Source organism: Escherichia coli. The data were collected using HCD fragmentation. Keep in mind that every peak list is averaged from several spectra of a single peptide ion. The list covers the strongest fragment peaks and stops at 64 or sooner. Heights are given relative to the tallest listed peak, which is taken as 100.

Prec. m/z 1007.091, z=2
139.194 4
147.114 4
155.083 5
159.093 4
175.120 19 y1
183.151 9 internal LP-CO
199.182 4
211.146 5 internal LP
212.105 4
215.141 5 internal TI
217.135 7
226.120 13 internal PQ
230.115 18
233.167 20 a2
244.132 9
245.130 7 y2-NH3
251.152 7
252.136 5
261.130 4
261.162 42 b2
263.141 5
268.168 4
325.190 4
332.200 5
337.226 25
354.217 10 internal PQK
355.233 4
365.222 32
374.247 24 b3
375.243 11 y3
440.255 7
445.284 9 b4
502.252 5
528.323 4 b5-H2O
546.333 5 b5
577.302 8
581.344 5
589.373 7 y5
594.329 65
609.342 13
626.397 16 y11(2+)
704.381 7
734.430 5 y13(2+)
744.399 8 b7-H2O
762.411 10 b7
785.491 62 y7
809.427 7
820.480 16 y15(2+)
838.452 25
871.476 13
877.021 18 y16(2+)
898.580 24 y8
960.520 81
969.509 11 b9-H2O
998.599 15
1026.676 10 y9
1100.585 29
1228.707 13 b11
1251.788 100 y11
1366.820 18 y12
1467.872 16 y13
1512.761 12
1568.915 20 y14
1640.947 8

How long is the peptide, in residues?
18 residues.

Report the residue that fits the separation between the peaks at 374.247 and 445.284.
The gap amounts to 71.037; the matching residue is alanine (A) at residue mass 71.037.

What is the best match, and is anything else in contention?
FLLATTDPQKLPVTILSR
Match probability: 0.99
Not ruled out: -

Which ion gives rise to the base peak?
Identity of m/z 1251.788: y11 - the last 11 residues (PQKLPVTILSR), charge 1+.